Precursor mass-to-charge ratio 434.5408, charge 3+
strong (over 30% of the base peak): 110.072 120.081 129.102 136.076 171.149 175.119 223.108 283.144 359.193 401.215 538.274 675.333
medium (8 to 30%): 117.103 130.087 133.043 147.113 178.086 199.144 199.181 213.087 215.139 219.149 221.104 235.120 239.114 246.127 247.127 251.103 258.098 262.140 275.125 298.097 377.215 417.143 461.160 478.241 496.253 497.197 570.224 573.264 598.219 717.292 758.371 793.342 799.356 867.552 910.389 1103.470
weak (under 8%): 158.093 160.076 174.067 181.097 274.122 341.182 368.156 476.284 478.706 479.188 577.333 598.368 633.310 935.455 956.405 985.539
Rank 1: VVFYC[Carbamidomethyl]HHPDK, probability 99%
Formula: C60H84N16O15S
Monoisotopic mass: 1300.6023 Da
Bonds covered: 8 of 9
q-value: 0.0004
Order not shown by the fragments: none
Ions assigned: 110.072 -> immonium H | 120.081 -> immonium F | 129.102 -> y1-H2O | 130.087 -> y1-NH3 | 133.043 -> immonium C(cam) | 136.076 -> immonium Y | 147.113 -> y1 | 171.149 -> a2 | 199.144 -> b2 | 262.140 -> y2 | 341.182 -> y3-H2O | 359.193 -> y3 | 461.160 -> internal YC[Carbamidomethyl]H | 478.241 -> y4-H2O | 478.706 -> y7 2+ | 496.253 -> y4 | 598.219 -> internal YC[Carbamidomethyl]HH | 633.310 -> y5 | 793.342 -> y6 | 956.405 -> y7 | 1103.470 -> y8

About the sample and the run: The study covers Spodoptera frugiperda and Trichoplusia ni. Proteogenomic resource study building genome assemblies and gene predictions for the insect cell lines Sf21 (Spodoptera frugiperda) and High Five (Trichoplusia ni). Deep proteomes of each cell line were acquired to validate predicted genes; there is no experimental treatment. Sample conditions: strain: Sf21; material: cells; extract: tryptic peptides, high pH reversed-phase prefractionated; method: MaxQuant Andromeda peak list, HCD FTMS. Protease used: trypsin. Fragments with a clear isotope pattern were recalculated as singly charged ions.